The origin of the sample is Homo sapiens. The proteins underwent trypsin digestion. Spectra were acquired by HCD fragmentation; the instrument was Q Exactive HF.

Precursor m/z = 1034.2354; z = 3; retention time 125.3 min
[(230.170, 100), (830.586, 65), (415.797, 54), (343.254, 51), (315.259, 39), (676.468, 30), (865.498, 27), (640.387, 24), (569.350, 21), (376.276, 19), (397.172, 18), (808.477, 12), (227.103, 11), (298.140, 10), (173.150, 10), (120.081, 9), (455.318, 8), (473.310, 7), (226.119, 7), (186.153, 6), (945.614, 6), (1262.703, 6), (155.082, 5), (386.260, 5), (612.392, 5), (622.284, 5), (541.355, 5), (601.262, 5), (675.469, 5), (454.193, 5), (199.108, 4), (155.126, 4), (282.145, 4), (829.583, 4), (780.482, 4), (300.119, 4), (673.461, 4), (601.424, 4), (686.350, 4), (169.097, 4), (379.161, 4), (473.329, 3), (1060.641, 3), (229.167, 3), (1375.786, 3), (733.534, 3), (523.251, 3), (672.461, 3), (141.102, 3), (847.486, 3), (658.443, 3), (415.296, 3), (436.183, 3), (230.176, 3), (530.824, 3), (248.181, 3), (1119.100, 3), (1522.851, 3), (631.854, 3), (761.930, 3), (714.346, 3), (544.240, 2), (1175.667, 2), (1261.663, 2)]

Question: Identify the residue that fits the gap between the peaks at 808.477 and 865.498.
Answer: The spacing of 57.021 matches glycine (G), whose residue mass is 57.021.

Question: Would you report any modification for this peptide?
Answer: Yes. What should be reported: a TMT 6/10/11-plex tag on the N-terminus, a TMT 6/10/11-plex tag on K22 and a TMT 6/10/11-plex tag on K23.

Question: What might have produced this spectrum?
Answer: [+229.1629]-IPEAPAGPPSDFGLFLSDDDPK[+229.1629]K[+229.1629]
ID confidence: 0.99
Alternative assignments: nothing close

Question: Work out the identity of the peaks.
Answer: 120.081 [immonium F]; 141.102 [internal AP-CO]; 155.082 [internal GP]; 169.097 [internal AP]; 199.108 [internal PE-CO]; 226.119 [internal PAG]; 227.103 [internal PE]; 230.170 [whole tag]; 282.145 [internal PPS]; 298.140 [internal PEA]; 300.119 [internal PSD]; 315.259 [a1]; 343.254 [b1]; 376.276 [y1]; 397.172 [internal PPSD]; 415.797 [y3(2+)]; 455.318 [internal PK[+229.1629]]; 473.310 [y4(2+)]; 523.251 [internal PEAPAG]; 530.824 [y5(2+)]; 541.355 [a3]; 544.240 [internal PPSDF]; 569.350 [b3]; 601.262 [internal PPSDFG]; 612.392 [a4]; 631.854 [y7(2+)]; 640.387 [b4]; 733.534 [y2]; 761.930 [y9(2+)]; 780.482 [a6]; 808.477 [b6]; 830.586 [y3]; 847.486 [b7-H2O]; 865.498 [b7]; 945.614 [y4]; 1060.641 [y5]; 1175.667 [y6]; 1261.663 [b11]; 1262.703 [y7]; 1375.786 [y8]; 1522.851 [y9]

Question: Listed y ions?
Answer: y1, y2, y3, y4, y5, y6, y7, y8 and y9.

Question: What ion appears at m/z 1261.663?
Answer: What appears at m/z 1261.663 is b11, namely the first 11 residues (IPEAPAGPPSD), charge 1+.

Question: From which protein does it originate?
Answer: Talin-1 (TLN1, Q9Y490), residues 36 to 58.